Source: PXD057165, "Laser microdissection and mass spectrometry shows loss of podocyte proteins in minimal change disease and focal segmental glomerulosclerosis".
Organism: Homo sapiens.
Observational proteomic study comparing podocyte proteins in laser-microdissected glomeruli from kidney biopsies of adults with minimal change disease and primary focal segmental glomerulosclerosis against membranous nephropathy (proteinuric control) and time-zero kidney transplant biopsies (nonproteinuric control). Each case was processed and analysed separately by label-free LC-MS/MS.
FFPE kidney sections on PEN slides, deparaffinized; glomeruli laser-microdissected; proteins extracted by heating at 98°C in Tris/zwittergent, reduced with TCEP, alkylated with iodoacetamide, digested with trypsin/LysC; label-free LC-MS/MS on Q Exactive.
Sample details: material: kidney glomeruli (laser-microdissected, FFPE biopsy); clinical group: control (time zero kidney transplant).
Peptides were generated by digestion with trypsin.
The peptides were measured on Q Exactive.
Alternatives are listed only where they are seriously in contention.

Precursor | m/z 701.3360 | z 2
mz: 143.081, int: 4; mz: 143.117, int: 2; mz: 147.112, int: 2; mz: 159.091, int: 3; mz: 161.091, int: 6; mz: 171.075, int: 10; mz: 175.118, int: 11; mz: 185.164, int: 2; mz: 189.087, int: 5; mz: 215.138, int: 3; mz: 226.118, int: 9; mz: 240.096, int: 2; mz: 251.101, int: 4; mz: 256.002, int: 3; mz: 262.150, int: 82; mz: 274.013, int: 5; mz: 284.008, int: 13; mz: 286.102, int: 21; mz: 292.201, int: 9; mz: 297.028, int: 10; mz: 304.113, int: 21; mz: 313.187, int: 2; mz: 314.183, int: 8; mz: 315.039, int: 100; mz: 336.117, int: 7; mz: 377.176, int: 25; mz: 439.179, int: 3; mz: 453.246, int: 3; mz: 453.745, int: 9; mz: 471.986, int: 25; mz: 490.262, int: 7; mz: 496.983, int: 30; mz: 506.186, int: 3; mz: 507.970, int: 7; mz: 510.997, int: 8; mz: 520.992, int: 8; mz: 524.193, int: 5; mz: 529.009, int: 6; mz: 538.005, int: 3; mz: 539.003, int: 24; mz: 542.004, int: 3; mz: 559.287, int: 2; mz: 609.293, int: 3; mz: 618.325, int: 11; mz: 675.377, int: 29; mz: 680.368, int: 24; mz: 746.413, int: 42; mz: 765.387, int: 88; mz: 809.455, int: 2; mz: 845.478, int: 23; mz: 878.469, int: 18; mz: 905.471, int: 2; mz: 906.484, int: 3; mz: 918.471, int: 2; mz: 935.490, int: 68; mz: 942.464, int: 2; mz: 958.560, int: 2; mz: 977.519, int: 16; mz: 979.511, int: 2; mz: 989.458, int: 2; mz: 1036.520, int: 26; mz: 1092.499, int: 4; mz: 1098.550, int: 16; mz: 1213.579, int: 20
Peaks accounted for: 175.12 is y1+ +R | 262.15 is y2+ +S | 377.18 is y3+ +N(+0.98) | 490.26 is y4+ +I | 618.33 is y5+ +Q | 765.39 is y6+ +F | 878.47 is y7+ +I | 935.49 is y8+ +G | 1098.55 is y9+ +Y | 1213.58 is y10+ +D | 189.09 is b2+ +ST | 304.11 is b3+ +D | 524.19 is b5+ +YG | 918.47 is y8-NH3+ | 171.08 is b2-H2O+ | 286.10 is b3-H2O+ | 506.19 is b5-H2O+ | 161.09 is a2+ | 336.12 is internal DYG
ID: STDYGIFQIN(+0.98)SR
Confidence: 99%
Mods: deamidation on N10
Chemical formula: C61H92N16O22
Theoretical neutral mass: 1400.6572 Da
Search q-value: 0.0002
Source protein: Lysozyme C (LYZ, P61626)
Protein's organism: Homo sapiens
Measured neutral mass: 1400.657 Da